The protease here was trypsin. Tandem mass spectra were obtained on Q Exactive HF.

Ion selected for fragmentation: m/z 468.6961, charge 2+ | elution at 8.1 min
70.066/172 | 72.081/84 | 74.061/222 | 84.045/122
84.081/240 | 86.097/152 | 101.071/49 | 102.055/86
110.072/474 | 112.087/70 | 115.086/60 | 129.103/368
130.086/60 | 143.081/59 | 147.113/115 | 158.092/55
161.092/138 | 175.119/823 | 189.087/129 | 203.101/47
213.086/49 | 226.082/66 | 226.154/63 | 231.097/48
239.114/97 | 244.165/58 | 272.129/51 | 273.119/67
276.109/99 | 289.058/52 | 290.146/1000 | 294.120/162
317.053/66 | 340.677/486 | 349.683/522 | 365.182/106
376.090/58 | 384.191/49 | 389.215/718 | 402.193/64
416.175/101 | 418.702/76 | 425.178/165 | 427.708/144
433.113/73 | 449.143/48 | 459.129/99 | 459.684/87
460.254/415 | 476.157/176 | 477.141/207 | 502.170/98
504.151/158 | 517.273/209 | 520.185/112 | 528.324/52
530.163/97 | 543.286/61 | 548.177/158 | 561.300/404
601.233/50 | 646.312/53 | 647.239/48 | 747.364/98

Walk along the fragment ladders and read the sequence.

With a charge of 2+, the precursor at m/z 468.6961 amounts to 935.378 Da as a neutral molecule.

The y-ion series, read from the C-terminus, with a start of 19.018 (water plus a proton):
y1 175.119: +156.101 = R
y2 290.146: +115.027 = D
y3 389.215: +99.069 = V
y4 460.254: +71.039 = A
y5 561.300: +101.046 = T
Beyond the last y ion, up to the whole peptide (MH+): 375.08 = an unread stretch

b ladder (N-terminus first), start = proton (1.007):
b ion 376.090: +375.083 = an unread stretch
b ion 477.141: +101.051 = T
b ion 548.177: +71.036 = A
b ion 647.239: +99.062 = V
The whole peptide (MH+ - H2O) lies 271.14 above the last b ion, matching a gap that may be D + R (this step gives no order)

These singly charged ions give only part of the sequence: [375.083 Da]TAVDR.

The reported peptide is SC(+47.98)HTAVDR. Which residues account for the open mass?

375.083: SC(+47.98)H, 375.085 by calculation
The peptide's calculated mass is 935.377 Da.

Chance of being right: 90%
Assignments:
y2 290.146
y1 175.119
y3 389.215
y6^2 349.683
y6-H2O^2 340.677
Imm-H 110.072
y4 460.254
y5 561.300
Imm-T 74.061
b4 477.141
y7^2 425.178
b5 548.177
a5 520.185
y7-H2O^2 416.175
b4-H2O 459.129
HT internal 239.114
b5-H2O 530.163
Imm-V 72.081
Imm-R-NH3 112.087
y2-NH3 273.119
y5-H2O 543.286
b3 376.090
y1-NH3 158.092
C(+47.98)H internal 289.058
a4 449.143
b6 647.239